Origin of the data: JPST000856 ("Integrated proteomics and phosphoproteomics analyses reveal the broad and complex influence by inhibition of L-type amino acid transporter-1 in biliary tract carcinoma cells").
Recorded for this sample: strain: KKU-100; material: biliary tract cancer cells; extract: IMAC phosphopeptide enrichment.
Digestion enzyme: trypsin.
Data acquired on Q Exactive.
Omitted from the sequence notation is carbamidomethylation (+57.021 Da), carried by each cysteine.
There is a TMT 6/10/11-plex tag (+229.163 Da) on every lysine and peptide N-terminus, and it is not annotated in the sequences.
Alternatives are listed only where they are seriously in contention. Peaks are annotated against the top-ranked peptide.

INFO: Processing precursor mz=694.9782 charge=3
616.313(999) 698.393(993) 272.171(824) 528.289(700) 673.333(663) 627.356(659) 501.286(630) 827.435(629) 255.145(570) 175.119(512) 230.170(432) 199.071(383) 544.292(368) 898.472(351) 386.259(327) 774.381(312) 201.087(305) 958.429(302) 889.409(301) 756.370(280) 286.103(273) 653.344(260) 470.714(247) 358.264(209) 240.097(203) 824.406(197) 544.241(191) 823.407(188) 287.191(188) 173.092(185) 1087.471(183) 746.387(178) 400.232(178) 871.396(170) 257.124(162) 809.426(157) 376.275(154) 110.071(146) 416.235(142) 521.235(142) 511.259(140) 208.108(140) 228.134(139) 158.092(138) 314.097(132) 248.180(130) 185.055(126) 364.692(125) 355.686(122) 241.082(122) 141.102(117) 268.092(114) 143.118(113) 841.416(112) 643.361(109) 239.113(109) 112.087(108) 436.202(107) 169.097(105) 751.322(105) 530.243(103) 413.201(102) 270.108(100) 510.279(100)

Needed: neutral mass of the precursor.
2081.913 Da, the result of (m/z minus 1.00728) times 3.

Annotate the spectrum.
112.087 -> immonium R-17, 158.092 -> y1-17, 173.092 -> internal-EA-28, 175.119 -> y1, 201.087 -> internal-EA, 228.134 -> internal-VQ, 230.170 -> cleaved tag, 255.145 -> y2-17, 257.124 -> internal-QQ, 272.171 -> y2, 287.191 -> b1, 358.264 -> a2, 386.259 -> b2, 400.232 -> y3, 501.286 -> b3, 510.279 -> y4-18, 511.259 -> y4-17, 528.289 -> y4, 616.313 -> b4, 627.356 -> y5, 673.333 -> b5, 698.393 -> y6, 746.387 -> a6, 756.370 -> b6-18, 774.381 -> b6, 809.426 -> y7-18, 827.435 -> y7, 871.396 -> b7-18, 889.409 -> b7, 898.472 -> y8, 958.429 -> b8-98, 1087.471 -> b9-98

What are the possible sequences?
1. GVDDGTDS[+79.9663]EAEAVQQPR (98%)

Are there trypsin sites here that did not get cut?
No site was missed.

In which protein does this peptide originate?
Histone-lysine N-methyltransferase 2B (KMT2B, Q9UMN6), residues 2063 to 2079.